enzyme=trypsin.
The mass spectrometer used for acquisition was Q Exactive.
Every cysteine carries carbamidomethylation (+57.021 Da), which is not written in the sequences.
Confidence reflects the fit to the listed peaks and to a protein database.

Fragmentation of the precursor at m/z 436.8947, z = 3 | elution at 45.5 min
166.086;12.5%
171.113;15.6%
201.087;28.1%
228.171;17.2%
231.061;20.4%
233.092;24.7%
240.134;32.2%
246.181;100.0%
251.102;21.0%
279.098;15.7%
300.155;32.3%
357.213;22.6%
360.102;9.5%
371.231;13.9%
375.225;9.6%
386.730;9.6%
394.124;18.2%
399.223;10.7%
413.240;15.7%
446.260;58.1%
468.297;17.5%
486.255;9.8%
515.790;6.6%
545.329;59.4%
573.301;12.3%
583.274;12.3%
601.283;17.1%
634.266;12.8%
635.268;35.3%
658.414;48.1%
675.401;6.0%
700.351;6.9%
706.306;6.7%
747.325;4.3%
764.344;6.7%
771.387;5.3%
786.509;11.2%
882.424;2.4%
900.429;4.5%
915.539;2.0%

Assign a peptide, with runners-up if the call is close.
YDDEKIVAEVK, probability 99%

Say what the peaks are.
246.181,y2 +VK
375.225,y3 +E
446.260,y4 +A
545.329,y5 +V
658.414,y6 +I
786.509,y7 +K
915.539,y8 +E
515.790,y9(2+) +D
573.301,y10(2+) +D
279.098,b2 +YD
394.124,b3 +D
764.344,b6 +EKI
228.171,y2-18
357.213,y3-18
747.325,b6-17
251.102,a2
171.113,int(VA)
201.087,int(AE)
231.061,int(DD)
300.155,int(VAE)
360.102,int(DDE)
371.231,int(EKI)
399.223,int(VAEV)
413.240,int(IVAE)
486.255,int(DEKI)